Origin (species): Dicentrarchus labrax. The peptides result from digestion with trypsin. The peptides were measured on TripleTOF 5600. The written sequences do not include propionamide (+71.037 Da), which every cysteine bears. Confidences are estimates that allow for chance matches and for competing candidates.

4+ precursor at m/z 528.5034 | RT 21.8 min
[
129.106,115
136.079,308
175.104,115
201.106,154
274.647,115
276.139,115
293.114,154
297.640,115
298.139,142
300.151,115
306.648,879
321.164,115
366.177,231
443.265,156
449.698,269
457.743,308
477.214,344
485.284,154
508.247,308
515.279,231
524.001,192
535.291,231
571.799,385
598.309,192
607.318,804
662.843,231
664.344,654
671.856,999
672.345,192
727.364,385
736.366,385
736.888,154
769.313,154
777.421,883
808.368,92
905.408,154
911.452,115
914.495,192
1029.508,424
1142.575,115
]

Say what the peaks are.
b2 276.139
internal-YE 293.114
internal-LDH 366.177
y7++ 457.743
b4 477.214
parent-H2O++++ 524.001
y9++ 571.799
y10-H2O++ 598.309
y10++ 607.318
y11-H2O++ 662.843
y5 664.344
y11++ 671.856
y12-H2O++ 727.364
y12++ 736.366
b6 769.313
y6 777.421
y7 914.495
y8 1029.508

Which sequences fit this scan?
M[Oxidation]KNSYEEALDHLETMKR (firm)

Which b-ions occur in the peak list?
b2, b4 and b6.

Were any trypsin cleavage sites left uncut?
Missed cleavage count: 2; located after K2 and K16.

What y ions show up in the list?
y5, y6, y7, y8, y9, y10, y11 and y12.